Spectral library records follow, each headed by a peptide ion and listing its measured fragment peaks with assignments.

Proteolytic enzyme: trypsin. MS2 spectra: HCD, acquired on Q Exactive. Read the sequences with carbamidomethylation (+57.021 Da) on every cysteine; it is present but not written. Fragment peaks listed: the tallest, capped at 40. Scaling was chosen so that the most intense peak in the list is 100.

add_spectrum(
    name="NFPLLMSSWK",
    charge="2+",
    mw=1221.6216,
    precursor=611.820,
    mz_array=np.array([120.082,129.103,130.066,136.076,147.113,159.092,173.129,175.087,183.150,185.166,199.182,201.124,211.144,217.099,227.177,233.166,234.125,239.095,258.110,262.119,285.011,324.229,333.193,355.071,357.070,359.172,420.226,481.265,507.260,626.427,627.429,638.302,639.290,687.393,751.383,864.466,943.503,961.523,997.453,1118.573]),
    intensity_array=np.array([41,7,13,7,9,7,12,11,21,3,11,7,19,20,5,3,83,7,5,16,6,10,6,27,5,3,7,29,16,3,3,20,5,6,51,22,3,100,7,6]),
    annotation=["F immonium","y1-H2O","","","y1","W immonium","","","int PL-CO","","int LL-CO","","int PL","","int LL","","a2","","","b2","","int PLL","y2","","","b3","y3","y8++","y4","","","y5","","","y6","y7","y8-H2O","y8","",""]
)
Estimated confidence: 99%

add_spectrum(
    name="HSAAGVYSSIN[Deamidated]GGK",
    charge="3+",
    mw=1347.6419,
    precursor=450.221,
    mz_array=np.array([129.103,136.076,147.059,147.113,173.129,175.120,204.135,208.954,210.951,223.109,225.099,235.145,251.103,261.157,263.140,320.923,333.191,358.173,376.184,406.186,412.251,424.194,446.273,477.256,489.269,495.268,505.255,523.264,526.785,545.260,545.343,576.301,582.299,591.311,616.294,645.326,663.332,686.330,808.388,826.398]),
    intensity_array=np.array([10,100,4,3,8,3,3,3,4,3,9,24,3,26,10,4,3,3,54,3,12,42,51,4,20,21,15,66,15,5,3,32,3,4,3,8,49,8,4,12]),
    annotation=["y1-H2O","Y immonium","","y1","","","y2","","","int YS-CO","b2","int VY-CO","int YS","y3","int VY","","","y4-H2O","y4","b5-H2O","","b5","","","y5","a6","b6-H2O","b6","","","","y6","","","","y7-H2O","y7","b7","y8-H2O","y8"]
)
Estimated confidence: 99%